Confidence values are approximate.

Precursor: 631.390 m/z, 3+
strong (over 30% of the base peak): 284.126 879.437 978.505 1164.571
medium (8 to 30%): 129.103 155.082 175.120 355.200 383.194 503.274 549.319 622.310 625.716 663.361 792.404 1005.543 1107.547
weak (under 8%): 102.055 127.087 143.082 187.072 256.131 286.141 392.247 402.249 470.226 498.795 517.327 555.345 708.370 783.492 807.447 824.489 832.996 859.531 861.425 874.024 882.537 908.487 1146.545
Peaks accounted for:
  175.12 y1
  625.72 p-NH3^3
  833.00 y14^2
  882.54 y15^2
  392.25 y6^2
  783.49 y6
  859.53 b15^2
  824.49 y14-NH3^2
  498.80 b9^2
  517.33 y13^3
  874.02 y15-NH3^2
  555.35 b10^2
  102.06 imm. E
Candidate peptides: {"KVDELGRVVLPIELRR": "fairly confident"}
Modified residues: none | Theoretical neutral mass: 1891.1367 Da | Explained intensity: 12% | Cleavages seen: 6 of 15 | Protein: Antidote-toxin recognition MazE (DEACI_0504, A0A8S0X385) | Measured neutral mass: 1891.148 Da
Likely also present: AALPTVQYLER [z=2] - b2 143.08, y5 708.37, y6 807.45, y7 908.49, y8 1005.54

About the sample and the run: Derived from Acididesulfobacillus acetoxydans. Experimental condition: strain: DSM 29876; material: cells; medium: anoxic basal medium with glycerol and yeast extract; time: mid-exponential phase; treatment: sulfate as electron acceptor (20 mM sulfate). Protease for the digest: trypsin. Fragment spectra were generated by HCD and measured on Orbitrap Exploris 480.